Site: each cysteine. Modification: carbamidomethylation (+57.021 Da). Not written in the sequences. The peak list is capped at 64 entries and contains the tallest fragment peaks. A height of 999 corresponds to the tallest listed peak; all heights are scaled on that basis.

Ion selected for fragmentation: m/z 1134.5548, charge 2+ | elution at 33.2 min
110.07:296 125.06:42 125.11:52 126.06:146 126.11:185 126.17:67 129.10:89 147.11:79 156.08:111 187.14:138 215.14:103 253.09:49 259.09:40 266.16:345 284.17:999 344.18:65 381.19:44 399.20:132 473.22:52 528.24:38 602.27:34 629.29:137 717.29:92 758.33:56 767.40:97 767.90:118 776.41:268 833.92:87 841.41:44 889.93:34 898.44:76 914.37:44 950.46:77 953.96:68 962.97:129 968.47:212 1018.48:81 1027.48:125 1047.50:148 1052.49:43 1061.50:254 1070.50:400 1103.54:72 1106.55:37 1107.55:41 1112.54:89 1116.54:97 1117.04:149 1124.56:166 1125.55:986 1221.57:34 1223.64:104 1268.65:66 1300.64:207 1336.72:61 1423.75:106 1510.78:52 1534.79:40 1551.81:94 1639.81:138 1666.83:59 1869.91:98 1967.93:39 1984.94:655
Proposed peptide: TLEEEDQSIVRPLETEN(deam)HK [99%]
PTMs: deamidation on N17 | Formula: C95H154N26O38 | Precursor mass error: +1.5 ppm | Matched intensity: 81% | Cleavages seen: 16 of 18 | Taxon: Homo sapiens | Measured neutral mass: 2267.095 Da
Annotated peaks: 147.11 = y1, 284.17 = y2, 399.20 = y3, 528.24 = y4, 629.29 = y5, 758.33 = y6, 968.47 = y8, 1124.56 = y9, 1223.64 = y10, 1336.72 = y11, 1423.75 = y12, 1551.81 = y13, 776.41 = y13²⁺, 1666.83 = y14, 833.92 = y14²⁺, 898.44 = y15²⁺, 962.97 = y16²⁺, 1027.48 = y17²⁺, 215.14 = b2, 344.18 = b3, 473.22 = b4, 602.27 = b5, 717.29 = b6, 1300.64 = b11, 1510.78 = b13, 1639.81 = b14, 1869.91 = b16, 1984.94 = b17, 1061.50 = b18²⁺, 129.10 = y1-H2O, 266.16 = y2-H2O, 381.19 = y3-H2O, 950.46 = y8-H2O, 1106.55 = y9-H2O, 1107.55 = y9-NH3, 1534.79 = y13-NH3, 767.40 = y13-H2O²⁺, 767.90 = y13-NH3²⁺, 889.93 = y15-NH3²⁺, 953.96 = y16-H2O²⁺, 1018.48 = y17-H2O²⁺, 914.37 = b8-H2O, 1052.49 = b18-H2O²⁺, 187.14 = a2, 1125.55 = precursor-H2O²⁺, 253.09 = int. N(deam)H, 259.09 = int. EE, 110.07 = immonium H

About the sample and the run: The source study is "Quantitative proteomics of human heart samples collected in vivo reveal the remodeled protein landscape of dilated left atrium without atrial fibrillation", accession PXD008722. The sample was obtained from Homo sapiens. Recorded for this sample: material: right atrium biopsy; clinical group: mitral valve regurgitation; fraction: 7. Enzyme: trypsin. Fragmentation by HCD; spectra measured on Q Exactive.